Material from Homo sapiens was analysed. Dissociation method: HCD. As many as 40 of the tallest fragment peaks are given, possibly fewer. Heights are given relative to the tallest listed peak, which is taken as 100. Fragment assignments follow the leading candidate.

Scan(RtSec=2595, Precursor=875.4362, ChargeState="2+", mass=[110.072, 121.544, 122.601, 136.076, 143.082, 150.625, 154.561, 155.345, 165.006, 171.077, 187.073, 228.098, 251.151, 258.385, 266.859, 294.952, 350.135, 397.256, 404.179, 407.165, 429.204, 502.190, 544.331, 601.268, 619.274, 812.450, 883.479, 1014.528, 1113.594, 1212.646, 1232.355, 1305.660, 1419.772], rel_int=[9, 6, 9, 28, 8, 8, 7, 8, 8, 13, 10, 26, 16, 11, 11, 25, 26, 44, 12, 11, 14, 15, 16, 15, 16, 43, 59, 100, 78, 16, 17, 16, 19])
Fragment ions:
* 1014.528 = y8
* 1113.594 = y9
* 883.479 = y7
* 397.256 = y3
* 136.076 = immonium Y
* 228.098 = b3-H2O
* 350.135 = int. GEY
* 619.274 = b6-H2O
* 544.331 = y4
* 1212.646 = y10
* 251.151 = int. HL
* 171.077 = b2-H2O
* 187.073 = int. GE
* 110.072 = immonium H
Best hit: STGEYVVMTTHFHLK (confidence 90%)
PTMs: none
Chemical formula: C79H120N20O23S
Calculated mass: 1748.8556 Da
Error: +1.3 ppm
Share of listed intensity explained: 63%
Bond coverage: 6 of 14
Neutral mass: 1748.858 Da
Order not shown by the fragments: S1-Y5, T9-H11, H13-K15